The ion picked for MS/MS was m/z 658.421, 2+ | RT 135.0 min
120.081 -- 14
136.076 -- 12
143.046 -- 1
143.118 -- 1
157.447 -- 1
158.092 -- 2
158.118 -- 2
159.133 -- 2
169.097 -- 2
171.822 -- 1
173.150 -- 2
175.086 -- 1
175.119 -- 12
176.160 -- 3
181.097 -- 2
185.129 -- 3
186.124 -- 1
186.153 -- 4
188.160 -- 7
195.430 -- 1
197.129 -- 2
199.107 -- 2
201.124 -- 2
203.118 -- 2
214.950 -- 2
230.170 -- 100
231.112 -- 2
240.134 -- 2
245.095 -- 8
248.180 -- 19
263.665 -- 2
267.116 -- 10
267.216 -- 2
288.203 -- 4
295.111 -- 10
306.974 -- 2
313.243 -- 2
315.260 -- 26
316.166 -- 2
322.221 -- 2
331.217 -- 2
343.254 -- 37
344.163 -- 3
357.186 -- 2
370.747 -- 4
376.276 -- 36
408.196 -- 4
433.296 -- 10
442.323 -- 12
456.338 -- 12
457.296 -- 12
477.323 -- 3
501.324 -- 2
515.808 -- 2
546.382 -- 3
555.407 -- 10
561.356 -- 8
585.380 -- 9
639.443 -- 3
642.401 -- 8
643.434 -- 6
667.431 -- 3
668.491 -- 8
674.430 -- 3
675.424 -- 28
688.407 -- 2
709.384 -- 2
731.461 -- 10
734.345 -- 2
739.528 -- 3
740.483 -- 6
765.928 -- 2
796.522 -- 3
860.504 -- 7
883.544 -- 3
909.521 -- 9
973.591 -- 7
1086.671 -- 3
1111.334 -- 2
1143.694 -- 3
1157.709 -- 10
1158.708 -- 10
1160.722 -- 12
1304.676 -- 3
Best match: (tmt)-LLEGLQGK(tmt) - almost certain
Modifications: a TMT 6/10/11-plex tag on the N-terminus and a TMT 6/10/11-plex tag on K8
Bond coverage: 7 of 7
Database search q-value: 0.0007
Protein match: E3 ubiquitin-protein ligase HERC2 (HERC2, O95714)
Order not shown by the fragments: none
Peak assignments: [(230.170, "intact tag"), (315.260, "a(1)"), (343.254, "b(1)"), (376.276, "y(1)"), (433.296, "y(2)"), (456.338, "b(2)"), (561.356, "y(3)"), (585.380, "b(3)"), (642.401, "b(4)"), (731.461, "y(5)"), (860.504, "y(6)"), (883.544, "b(6)"), (973.591, "y(7)")]

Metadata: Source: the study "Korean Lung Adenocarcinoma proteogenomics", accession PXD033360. Species: Homo sapiens. Experimental condition: material: lung tissue; clinical group: never-smoker lung adenocarcinoma without EGFR or ALK alteration; extract: tryptic peptides, high-pH reversed-phase fraction, global proteome; fraction: 12. The proteins underwent trypsin digestion. Fragment spectra were generated by HCD and measured on Q Exactive.